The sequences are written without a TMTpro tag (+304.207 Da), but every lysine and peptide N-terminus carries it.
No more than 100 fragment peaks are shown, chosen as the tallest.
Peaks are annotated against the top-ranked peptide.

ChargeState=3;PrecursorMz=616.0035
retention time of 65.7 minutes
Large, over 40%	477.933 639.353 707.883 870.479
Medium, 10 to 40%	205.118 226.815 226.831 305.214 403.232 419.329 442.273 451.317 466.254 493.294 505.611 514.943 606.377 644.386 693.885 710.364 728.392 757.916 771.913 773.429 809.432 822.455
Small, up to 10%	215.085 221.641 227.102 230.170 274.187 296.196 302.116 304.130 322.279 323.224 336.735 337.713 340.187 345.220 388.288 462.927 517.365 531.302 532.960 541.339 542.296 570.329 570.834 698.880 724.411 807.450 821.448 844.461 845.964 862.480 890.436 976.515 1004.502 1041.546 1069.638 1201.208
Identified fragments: 205.118 = y2+, 493.294 = b2+, 606.377 = b3+, 822.455 = b5+, 639.353 = b9++, 707.883 = b10++, 771.913 = b11++, 821.448 = b12++, 698.880 = b10-H2O++, 305.214 = cleaved tag
Leading candidate: TSLTDALRDHQVSV [99%]
Precursor mass error: -1.6 ppm | Explained intensity: 32% | Backbone bonds with an ion: 7 of 13 | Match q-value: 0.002 | Organism: Bdellovibrio bacteriovorus | Order not fixed by the main ion series: T1-S2, T4-D5, A6-D9, S13-V14

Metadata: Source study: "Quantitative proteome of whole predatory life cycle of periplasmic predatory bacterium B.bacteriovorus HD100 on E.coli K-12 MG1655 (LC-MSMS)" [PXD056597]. The sample was sourced from Bdellovibrio bacteriovorus HD100. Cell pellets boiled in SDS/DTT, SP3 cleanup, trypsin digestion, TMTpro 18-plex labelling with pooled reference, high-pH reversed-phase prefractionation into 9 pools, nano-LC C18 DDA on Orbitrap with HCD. Recorded for this sample: strain: HD100 and K-12 MG1655; material: cell pellet; genotype: wild type; medium: Ca/HEPES buffer. Peptides were produced with trypsin as the protease. What were the spectra measured on? Orbitrap Fusion Lumos.